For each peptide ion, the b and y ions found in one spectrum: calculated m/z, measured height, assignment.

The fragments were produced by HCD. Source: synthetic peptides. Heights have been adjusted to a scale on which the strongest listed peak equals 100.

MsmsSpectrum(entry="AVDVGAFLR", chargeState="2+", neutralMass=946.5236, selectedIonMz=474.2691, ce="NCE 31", mz_values=np.array([171.113, 175.119, 286.140, 288.203, 331.703, 435.271, 442.230, 506.309, 563.330, 662.398, 777.425]), intensity_values=np.array([57, 47, 52, 5, 2, 4, 1, 5, 64, 29, 100]), assignment=["b2", "y1", "b3", "y2", "y6++", "y3", "b5", "y4", "y5", "y6", "y7"])

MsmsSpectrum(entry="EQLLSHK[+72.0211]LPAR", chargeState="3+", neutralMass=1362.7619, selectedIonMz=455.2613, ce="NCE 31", mz_values=np.array([172.108, 175.119, 228.650, 246.156, 258.108, 343.209, 397.238, 440.754, 454.745, 456.293, 497.296, 553.838, 595.332, 656.409, 793.468, 880.500, 993.584, 1021.568]), intensity_values=np.array([6, 46, 1, 7, 15, 56, 58, 100, 22, 69, 69, 48, 1, 42, 6, 18, 1, 1]), assignment=["y3++", "y1", "y4++", "y2", "b2", "y3", "y6++", "y7++", "b7++", "y4", "y8++", "y9++", "b10++", "y5", "y6", "y7", "y8", "b8"])

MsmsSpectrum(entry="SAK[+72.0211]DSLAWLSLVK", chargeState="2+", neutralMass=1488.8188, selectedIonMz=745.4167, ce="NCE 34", mz_values=np.array([147.113, 159.076, 246.181, 359.193, 359.265, 446.297, 474.219, 559.381, 745.373, 745.461, 816.498, 929.582, 1016.614, 1131.641, 1331.757]), intensity_values=np.array([40, 22, 22, 78, 12, 60, 17, 41, 51, 54, 69, 18, 58, 100, 12]), assignment=["y1", "b2", "y2", "b3", "y3", "y4", "b4", "y5", "b7", "y6", "y7", "y8", "y9", "y10", "y11"])